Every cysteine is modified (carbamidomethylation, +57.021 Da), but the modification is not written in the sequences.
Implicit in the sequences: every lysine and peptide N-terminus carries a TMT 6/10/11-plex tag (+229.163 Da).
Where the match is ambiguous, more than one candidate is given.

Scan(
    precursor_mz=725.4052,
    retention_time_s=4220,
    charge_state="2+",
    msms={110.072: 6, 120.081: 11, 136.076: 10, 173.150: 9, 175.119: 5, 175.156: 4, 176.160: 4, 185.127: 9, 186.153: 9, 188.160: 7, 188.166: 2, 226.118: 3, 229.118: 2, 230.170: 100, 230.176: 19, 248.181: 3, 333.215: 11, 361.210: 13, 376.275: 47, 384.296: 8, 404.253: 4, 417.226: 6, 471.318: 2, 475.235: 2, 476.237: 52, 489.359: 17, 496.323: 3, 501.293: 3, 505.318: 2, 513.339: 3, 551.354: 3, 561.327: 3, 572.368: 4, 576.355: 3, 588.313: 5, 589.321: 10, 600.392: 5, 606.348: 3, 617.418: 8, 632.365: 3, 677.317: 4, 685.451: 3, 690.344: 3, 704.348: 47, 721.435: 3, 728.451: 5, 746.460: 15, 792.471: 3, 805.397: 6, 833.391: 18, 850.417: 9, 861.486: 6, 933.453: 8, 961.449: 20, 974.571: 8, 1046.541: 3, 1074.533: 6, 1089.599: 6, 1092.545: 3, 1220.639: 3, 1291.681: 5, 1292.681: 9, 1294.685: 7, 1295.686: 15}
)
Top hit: MDLDEQLK
How sure: firm, 99%
Molecular formula: C57[13C]8H110N12[15N]2O20S
Monoisotopic mass: 1448.7951 Da
Explained intensity: 66%
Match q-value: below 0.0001
Order not fixed by the main ion series: none
Peak identities: [(229.118, "DL internal"), (230.170, "intact tag"), (333.215, "a1"), (361.210, "b1"), (376.275, "y1"), (476.237, "b2"), (489.359, "y2"), (561.327, "a3"), (589.321, "b3"), (600.392, "y3-NH3"), (617.418, "y3"), (704.348, "b4"), (728.451, "y4-H2O"), (746.460, "y4"), (805.397, "a5"), (833.391, "b5"), (861.486, "y5"), (933.453, "a6"), (961.449, "b6"), (974.571, "y6"), (1046.541, "a7"), (1074.533, "b7"), (1089.599, "y7")]

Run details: Source species: Homo sapiens. The sample: run type: fraction series; material: cells; fraction: 3. Digestion enzyme: trypsin. Which instrument and fragmentation? Q Exactive HF and HCD.